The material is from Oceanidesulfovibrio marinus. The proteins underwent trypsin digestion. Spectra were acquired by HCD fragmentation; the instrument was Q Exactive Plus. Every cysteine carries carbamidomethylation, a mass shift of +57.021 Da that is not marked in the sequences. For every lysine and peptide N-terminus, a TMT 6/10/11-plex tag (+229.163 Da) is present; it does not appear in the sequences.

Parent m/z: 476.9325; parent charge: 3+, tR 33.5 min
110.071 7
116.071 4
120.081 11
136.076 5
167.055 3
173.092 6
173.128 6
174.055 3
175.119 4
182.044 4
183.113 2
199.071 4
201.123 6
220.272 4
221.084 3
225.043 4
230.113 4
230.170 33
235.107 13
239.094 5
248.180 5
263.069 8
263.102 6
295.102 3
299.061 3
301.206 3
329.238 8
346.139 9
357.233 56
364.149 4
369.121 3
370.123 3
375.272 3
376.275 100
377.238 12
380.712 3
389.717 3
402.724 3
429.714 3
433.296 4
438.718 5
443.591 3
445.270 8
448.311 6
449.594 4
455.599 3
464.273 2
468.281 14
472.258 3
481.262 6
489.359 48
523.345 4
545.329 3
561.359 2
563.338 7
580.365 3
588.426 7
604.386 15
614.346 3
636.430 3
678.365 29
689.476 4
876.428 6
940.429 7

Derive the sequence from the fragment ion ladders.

Precursor at m/z 476.9325 and 3+, hence neutral mass 1427.776 Da.

Starting from water plus a proton (19.018), the y series reads from the C-terminus:
y1 376.275: +357.257 = K(+229.16)
y2 489.359: +113.084 = L/I
y3 604.386: +115.027 = D
From the last y ion to the whole peptide (MH+): 824.40 = unidentified residues

We read the b series from the N-terminus, starting from a proton (1.007):
b1 377.238: +376.231 = F with the terminal +229.16
b3 563.338: +186.100 = possibly S + V
b4 678.365: +115.027 = D
b6 940.429: +262.064 = possibly D + M(+15.99), or M + M
Between the last b ion and the whole peptide (MH+ - H2O): 470.34 = possibly K(+229.16) + L/I

The complement of y 604.386 lies 147.04 from b 678.365: M(+15.99)

Reading, N- to C-terminus: F(186.100 Da)DM[Oxidation]DLK (unresolved stretches are given as masses). Any L could be I.

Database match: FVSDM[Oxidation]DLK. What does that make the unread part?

The gap of 186.100 is VS, calculated 186.100.
Calculated mass 1427.774 Da; observed 1427.776 Da.

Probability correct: 99%
Annotation: y1 376.275 | y2 489.359 | y3 604.386 | b1 377.238 | b3 563.338 | b4 678.365 | b6 940.429 | b3-H2O 545.329 | b6-CH4SO 876.428 | a2 448.311 | p-CH4SO³⁺ 455.599 | int(DM[Oxidation]) 263.069 | F immonium 120.081 | tag ion 230.170